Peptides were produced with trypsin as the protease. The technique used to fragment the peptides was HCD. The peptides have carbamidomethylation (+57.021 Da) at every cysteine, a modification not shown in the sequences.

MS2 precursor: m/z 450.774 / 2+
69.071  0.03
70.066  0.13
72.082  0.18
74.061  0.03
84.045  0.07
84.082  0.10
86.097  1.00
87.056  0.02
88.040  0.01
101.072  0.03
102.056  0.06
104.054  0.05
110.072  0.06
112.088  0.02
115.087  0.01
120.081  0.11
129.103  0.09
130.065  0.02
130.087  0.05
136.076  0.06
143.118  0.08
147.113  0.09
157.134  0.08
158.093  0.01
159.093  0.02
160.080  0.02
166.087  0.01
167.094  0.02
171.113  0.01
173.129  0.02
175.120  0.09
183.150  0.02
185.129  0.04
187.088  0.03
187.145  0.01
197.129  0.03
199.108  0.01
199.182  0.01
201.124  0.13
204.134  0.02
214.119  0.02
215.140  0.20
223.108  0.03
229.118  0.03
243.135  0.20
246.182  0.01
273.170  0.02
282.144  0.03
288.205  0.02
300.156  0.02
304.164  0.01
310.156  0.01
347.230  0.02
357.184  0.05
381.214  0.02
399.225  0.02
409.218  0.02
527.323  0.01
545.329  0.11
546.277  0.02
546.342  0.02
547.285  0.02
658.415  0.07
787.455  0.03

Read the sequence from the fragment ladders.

Taking the precursor at m/z 450.774 with its charge of 2+, we get a neutral mass of 899.533 Da.

y ions: C-terminus first, starting mass water plus a proton (19.018):
y1 147.113: +128.095 = K
y2 246.182: +99.069 = V
y3 347.230: +101.048 = T
y5 545.329: +198.099 = a mass that would fit P + T
y6 658.415: +113.086 = L/I
y7 787.455: +129.040 = E
From: last y ion; to: whole peptide (MH+); difference: 113.09 = L/I

From these steps alone: LEL[198.099]TVK. I and L are not distinguished.

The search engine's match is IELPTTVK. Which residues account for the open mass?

PT accounts for the 198.099 gap (calc. 198.100).
The peptide's calculated mass is 899.533 Da.

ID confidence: 0.99
Assignments:
m/z 70.07: imm. P
m/z 72.08: imm. V
m/z 74.06: imm. T
m/z 84.05: imm. E-H2O
m/z 84.08: imm. K-NH3
m/z 86.10: imm. L/I
m/z 102.06: imm. E
m/z 129.10: y1-H2O
m/z 130.09: y1-NH3
m/z 147.11: y1
m/z 171.11: PT-CO internal
m/z 173.13: TV-CO internal
m/z 199.11: PT internal
m/z 201.12: TV internal
m/z 215.14: a2
m/z 243.14: b2
m/z 246.18: y2
m/z 273.17: y5(2+)
m/z 282.14: PTT-H2O internal
m/z 300.16: PTT internal
m/z 347.23: y3
m/z 399.23: PTTV internal
m/z 527.32: y5-H2O
m/z 545.33: y5
m/z 658.42: y6
m/z 787.46: y7